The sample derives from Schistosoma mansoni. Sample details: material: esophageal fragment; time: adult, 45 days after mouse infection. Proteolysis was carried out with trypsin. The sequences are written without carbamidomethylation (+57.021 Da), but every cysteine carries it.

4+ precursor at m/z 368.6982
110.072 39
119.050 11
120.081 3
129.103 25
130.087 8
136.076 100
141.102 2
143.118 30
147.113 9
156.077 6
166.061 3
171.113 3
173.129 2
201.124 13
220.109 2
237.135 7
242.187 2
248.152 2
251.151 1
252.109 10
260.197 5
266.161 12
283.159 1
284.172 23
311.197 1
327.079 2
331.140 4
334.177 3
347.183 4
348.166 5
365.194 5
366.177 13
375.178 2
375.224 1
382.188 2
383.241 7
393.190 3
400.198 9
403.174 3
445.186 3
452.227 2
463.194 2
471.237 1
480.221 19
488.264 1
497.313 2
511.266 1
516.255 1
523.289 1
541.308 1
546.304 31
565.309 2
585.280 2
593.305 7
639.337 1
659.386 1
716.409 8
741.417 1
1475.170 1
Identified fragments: 147.113 [y1+]; 284.172 [y2+]; 383.241 [y3+]; 546.304 [y4+]; 659.386 [y5+]; 716.409 [y6+]; 366.177 [b3+]; 480.221 [b4+]; 593.305 [b5+]; 129.103 [y1-H2O+]; 130.087 [y1-NH3+]; 266.161 [y2-H2O+]; 348.166 [b3-H2O+]; 463.194 [b4-NH3+]; 201.124 [a2+]; 452.227 [a4+]; 565.309 [a5+]; 143.118 [internal GL-CO]; 171.113 [internal GL]; 237.135 [internal VH]; 251.151 [internal IH]; 252.109 [internal HN]; 334.177 [internal LYG]; 365.194 [internal IHN]; 400.198 [internal YVH]; 110.072 [immonium H]; 136.076 [immonium Y]
Matches:
1. DIHNLYGLYVHK (very high)
Modified residues: none | Molecular formula: C69H102N18O18 | Explained intensity: 83% | Taxon: Schistosoma mansoni | Precursor neutral mass: 1470.764 Da | Order not shown by the fragments: D1-H3